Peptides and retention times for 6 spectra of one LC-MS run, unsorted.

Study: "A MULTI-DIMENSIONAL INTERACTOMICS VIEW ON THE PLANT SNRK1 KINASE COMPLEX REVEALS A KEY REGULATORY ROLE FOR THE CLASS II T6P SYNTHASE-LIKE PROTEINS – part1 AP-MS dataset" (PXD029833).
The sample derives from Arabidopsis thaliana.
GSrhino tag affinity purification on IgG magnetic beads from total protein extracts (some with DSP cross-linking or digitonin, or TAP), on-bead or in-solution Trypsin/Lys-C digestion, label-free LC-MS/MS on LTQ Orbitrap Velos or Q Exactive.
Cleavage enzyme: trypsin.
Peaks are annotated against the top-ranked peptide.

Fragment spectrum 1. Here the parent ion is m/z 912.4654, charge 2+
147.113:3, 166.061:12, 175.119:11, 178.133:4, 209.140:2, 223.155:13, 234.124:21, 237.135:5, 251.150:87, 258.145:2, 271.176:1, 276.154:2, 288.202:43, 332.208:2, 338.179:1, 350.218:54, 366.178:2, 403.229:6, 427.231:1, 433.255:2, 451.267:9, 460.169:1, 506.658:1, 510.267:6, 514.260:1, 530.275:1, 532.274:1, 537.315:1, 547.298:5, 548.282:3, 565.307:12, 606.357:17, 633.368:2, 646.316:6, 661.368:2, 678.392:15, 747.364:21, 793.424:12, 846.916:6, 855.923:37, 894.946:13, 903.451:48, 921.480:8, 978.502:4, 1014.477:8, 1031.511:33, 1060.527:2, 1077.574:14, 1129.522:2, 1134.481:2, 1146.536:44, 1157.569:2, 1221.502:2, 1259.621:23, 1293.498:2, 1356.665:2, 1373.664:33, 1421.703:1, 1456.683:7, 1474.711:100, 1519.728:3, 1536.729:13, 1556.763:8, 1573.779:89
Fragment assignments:
| m/z | ion |
|---|---|
| 175.119 | y1 |
| 209.140 | int. HV-CO |
| 223.155 | a2 |
| 237.135 | int. HV |
| 251.150 | b2 |
| 258.145 | int. GVT |
| 271.176 | y2-NH3 |
| 288.202 | y2 |
| 332.208 | b3-H2O |
| 350.218 | b3 |
| 403.229 | y3 |
| 433.255 | b4-H2O |
| 451.267 | b4 |
| 460.169 | int. TNED |
| 514.260 | y4-H2O |
| 532.274 | y4 |
| 537.315 | a5 |
| 547.298 | b5-H2O |
| 548.282 | b5-NH3 |
| 565.307 | b5 |
| 646.316 | y5 |
| 661.368 | b6-NH3 |
| 678.392 | b6 |
| 747.364 | y6 |
| 793.424 | b7 |
| 846.916 | y15-H2O^2 |
| 855.923 | y15^2 |
| 903.451 | y8 |
| 921.480 | b8 |
| 978.502 | b9 |
| 1014.477 | y9-NH3 |
| 1031.511 | y9 |
| 1077.574 | b10 |
| 1146.536 | y10 |
| 1259.621 | y11 |
| 1373.664 | y12 |
| 1421.703 | b13 |
| 1474.711 | y13 |
| 1536.729 | b14 |
| 1556.763 | y14-NH3 |
| 1573.779 | y14 |
Candidate: LHVTNLDQGVTNEDIR (secure, 99%)
RT (min): 27.1

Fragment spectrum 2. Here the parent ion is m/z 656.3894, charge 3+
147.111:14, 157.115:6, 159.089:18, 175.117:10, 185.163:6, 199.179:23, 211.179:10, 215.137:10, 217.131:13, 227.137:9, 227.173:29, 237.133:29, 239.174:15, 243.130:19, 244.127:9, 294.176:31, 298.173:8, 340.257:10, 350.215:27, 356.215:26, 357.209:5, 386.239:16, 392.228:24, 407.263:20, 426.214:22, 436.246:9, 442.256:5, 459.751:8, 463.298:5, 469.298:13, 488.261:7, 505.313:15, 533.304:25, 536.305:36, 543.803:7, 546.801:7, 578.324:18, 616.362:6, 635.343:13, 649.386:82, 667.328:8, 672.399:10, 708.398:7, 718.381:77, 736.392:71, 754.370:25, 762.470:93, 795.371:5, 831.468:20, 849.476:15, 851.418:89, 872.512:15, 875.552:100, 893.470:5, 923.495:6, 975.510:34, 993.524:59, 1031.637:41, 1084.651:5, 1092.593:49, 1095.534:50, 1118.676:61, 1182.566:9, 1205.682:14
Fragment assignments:
| m/z | ion |
|---|---|
| 147.111 | y1 |
| 199.179 | int. LL-CO |
| 215.137 | int. TI |
| 227.173 | int. LL |
| 237.133 | b2 |
| 243.130 | int. LE |
| 244.127 | int. SGV |
| 294.176 | y2 |
| 340.257 | int. LLL |
| 350.215 | b3 |
| 356.215 | int. LLE |
| 357.209 | int. ISGV |
| 407.263 | y3 |
| 459.751 | b9-H2O^2 |
| 463.298 | b4 |
| 469.298 | int. LLLE |
| 488.261 | b10-H2O^2 |
| 536.305 | y4 |
| 546.801 | b11^2 |
| 578.324 | b5 |
| 635.343 | b6 |
| 649.386 | y5 |
| 708.398 | a7 |
| 718.381 | b7-H2O |
| 736.392 | b7 |
| 762.470 | y6 |
| 831.468 | b8-H2O |
| 849.476 | b8 |
| 875.552 | y7 |
| 975.510 | b10-H2O |
| 993.524 | b10 |
| 1031.637 | y9 |
| 1092.593 | b11 |
| 1118.676 | y10 |
| 1205.682 | b12 |
Candidate: VHLLDGTISGVLLLELFK (secure, 99%)
RT (min): 37.3

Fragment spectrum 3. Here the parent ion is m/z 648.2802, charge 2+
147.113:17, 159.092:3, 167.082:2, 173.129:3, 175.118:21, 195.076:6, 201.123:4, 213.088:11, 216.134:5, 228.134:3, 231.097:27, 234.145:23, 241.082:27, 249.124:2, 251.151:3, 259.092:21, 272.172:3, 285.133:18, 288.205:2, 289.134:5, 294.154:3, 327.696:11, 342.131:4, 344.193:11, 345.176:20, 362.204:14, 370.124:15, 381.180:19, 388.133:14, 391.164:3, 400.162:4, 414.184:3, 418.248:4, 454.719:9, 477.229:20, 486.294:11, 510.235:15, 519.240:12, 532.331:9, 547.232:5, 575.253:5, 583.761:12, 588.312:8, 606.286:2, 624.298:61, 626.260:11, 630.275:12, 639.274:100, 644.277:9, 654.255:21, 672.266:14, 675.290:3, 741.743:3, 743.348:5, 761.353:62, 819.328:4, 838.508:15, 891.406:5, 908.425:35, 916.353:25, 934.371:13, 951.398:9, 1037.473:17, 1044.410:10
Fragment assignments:
| m/z | ion |
|---|---|
| 147.113 | y1 |
| 216.134 | y2-H2O |
| 231.097 | a2 |
| 234.145 | y2 |
| 241.082 | b2-H2O |
| 259.092 | b2 |
| 285.133 | int. FH |
| 344.193 | y3-H2O |
| 345.176 | y3-NH3 |
| 362.204 | y3 |
| 370.124 | b3-H2O |
| 381.180 | y6^2 |
| 388.133 | b3 |
| 391.164 | int. FDQ |
| 400.162 | int. HFD |
| 454.719 | y7^2 |
| 477.229 | y4 |
| 510.235 | y8-H2O^2 |
| 519.240 | y8^2 |
| 547.232 | int. FHFD |
| 575.253 | y9-NH3^2 |
| 583.761 | y9^2 |
| 606.286 | y5-H2O |
| 624.298 | y5 |
| 639.274 | precursor-H2O^2 |
| 654.255 | b5-H2O |
| 672.266 | b5 |
| 743.348 | y6-H2O |
| 761.353 | y6 |
| 819.328 | b6 |
| 891.406 | y7-NH3 |
| 908.425 | y7 |
| 916.353 | b7-H2O |
| 934.371 | b7 |
| 1037.473 | y8 |
| 1044.410 | b8-H2O |
Candidate: EEEFHFDQSK (secure, 99%)
RT (min): 25.6

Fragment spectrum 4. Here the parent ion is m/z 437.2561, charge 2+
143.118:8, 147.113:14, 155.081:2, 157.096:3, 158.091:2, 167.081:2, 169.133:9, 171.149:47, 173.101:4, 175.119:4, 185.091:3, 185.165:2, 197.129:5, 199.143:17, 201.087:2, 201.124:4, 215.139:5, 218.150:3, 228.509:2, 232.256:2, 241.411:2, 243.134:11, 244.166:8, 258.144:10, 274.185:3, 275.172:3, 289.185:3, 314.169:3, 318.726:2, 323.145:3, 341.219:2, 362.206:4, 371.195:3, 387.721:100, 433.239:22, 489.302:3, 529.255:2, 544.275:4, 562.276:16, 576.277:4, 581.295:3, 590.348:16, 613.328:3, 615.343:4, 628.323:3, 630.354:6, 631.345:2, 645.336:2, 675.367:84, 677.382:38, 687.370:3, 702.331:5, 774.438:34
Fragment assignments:
| m/z | ion |
|---|---|
| 147.113 | y1 |
| 171.149 | a2 |
| 199.143 | b2 |
| 201.087 | int. EA |
| 215.139 | int. LE-CO |
| 243.134 | int. LE |
| 258.144 | y2-NH3 |
| 275.172 | y2 |
| 314.169 | int. LEA |
| 362.206 | y3 |
| 387.721 | y7^2 |
| 433.239 | y4 |
| 544.275 | y5-H2O |
| 562.276 | y5 |
| 675.367 | y6 |
| 774.438 | y7 |
Candidate: VVLEASQK (secure, 99%)
RT (min): 22.7

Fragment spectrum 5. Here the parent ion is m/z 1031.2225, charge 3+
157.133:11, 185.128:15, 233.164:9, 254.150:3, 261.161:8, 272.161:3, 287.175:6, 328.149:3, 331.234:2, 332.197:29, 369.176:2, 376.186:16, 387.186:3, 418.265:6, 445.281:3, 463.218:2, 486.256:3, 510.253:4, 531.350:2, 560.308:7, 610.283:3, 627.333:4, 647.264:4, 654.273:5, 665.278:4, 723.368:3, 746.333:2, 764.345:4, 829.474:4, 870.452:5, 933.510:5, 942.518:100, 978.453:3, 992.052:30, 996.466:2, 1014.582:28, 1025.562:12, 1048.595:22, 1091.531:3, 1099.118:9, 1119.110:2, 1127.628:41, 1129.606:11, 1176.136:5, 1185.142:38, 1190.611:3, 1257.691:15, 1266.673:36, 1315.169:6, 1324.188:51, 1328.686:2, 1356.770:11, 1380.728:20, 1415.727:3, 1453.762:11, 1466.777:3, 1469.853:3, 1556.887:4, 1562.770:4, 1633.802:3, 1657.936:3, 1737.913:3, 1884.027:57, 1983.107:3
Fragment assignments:
| m/z | ion |
|---|---|
| 157.133 | a2 |
| 185.128 | b2 |
| 233.164 | int. IF-CO |
| 254.150 | int. GTL-H2O |
| 261.161 | int. IF |
| 272.161 | int. GTL |
| 328.149 | int. PET |
| 331.234 | y3 |
| 332.197 | b3 |
| 376.186 | int. FLD |
| 387.186 | int. DGTL |
| 418.265 | y4 |
| 445.281 | b4 |
| 531.350 | y5 |
| 560.308 | b5 |
| 627.333 | int. PETSIV |
| 723.368 | b6 |
| 829.474 | y16^2 |
| 933.510 | y18-H2O^2 |
| 942.518 | y18^2 |
| 978.453 | b9-H2O |
| 992.052 | y19^2 |
| 996.466 | b9 |
| 1014.582 | y10 |
| 1048.595 | y20^2 |
| 1091.531 | b10-H2O |
| 1099.118 | y21^2 |
| 1119.110 | y22-NH3^2 |
| 1127.628 | y22^2 |
| 1129.606 | y11 |
| 1176.136 | y23-H2O^2 |
| 1185.142 | y23^2 |
| 1190.611 | b11-H2O |
| 1266.673 | y24^2 |
| 1324.188 | y25^2 |
| 1328.686 | b25-H2O^2 |
| 1356.770 | y13 |
| 1380.728 | y26^2 |
| 1469.853 | y14 |
| 1556.887 | y15 |
| 1657.936 | y16 |
| 1884.027 | y18 |
| 1983.107 | y19 |
Candidate: AIFLDYDGTLVPETSIVKDPSAEVISALK (secure, 99%)
RT (min): 34.9

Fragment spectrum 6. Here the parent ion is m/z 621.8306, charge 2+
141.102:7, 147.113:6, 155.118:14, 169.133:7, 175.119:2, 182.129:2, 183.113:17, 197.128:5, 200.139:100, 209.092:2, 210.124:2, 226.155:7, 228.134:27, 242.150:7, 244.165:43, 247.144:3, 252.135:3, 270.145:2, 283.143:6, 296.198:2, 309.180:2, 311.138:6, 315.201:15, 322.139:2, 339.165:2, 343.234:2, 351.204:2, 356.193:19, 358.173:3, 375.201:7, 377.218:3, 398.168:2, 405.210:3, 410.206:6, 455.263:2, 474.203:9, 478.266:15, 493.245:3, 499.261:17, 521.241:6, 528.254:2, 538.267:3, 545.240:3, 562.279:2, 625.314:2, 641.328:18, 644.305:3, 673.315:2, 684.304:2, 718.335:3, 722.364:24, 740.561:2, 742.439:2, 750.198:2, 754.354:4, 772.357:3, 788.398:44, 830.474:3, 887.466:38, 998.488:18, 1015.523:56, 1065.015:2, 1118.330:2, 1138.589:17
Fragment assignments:
| m/z | ion |
|---|---|
| 147.113 | y1 |
| 200.139 | a2 |
| 210.124 | b2-H2O |
| 226.155 | y2-H2O |
| 228.134 | b2 |
| 242.150 | int. IQ |
| 244.165 | y2 |
| 247.144 | int. VF |
| 283.143 | int. FY-CO |
| 311.138 | int. FY |
| 315.201 | y3 |
| 339.165 | b3-NH3 |
| 356.193 | b3 |
| 375.201 | int. QVF |
| 398.168 | int. YYA |
| 410.206 | int. VFY |
| 455.263 | b4 |
| 474.203 | int. FYY |
| 478.266 | y4 |
| 538.267 | int. QVFY |
| 545.240 | int. FYYA |
| 641.328 | y5 |
| 788.398 | y6 |
| 887.466 | y7 |
| 998.488 | y8-NH3 |
| 1015.523 | y8 |
Candidate: NIQVFYYAPK (secure, 99%)
RT (min): 31.1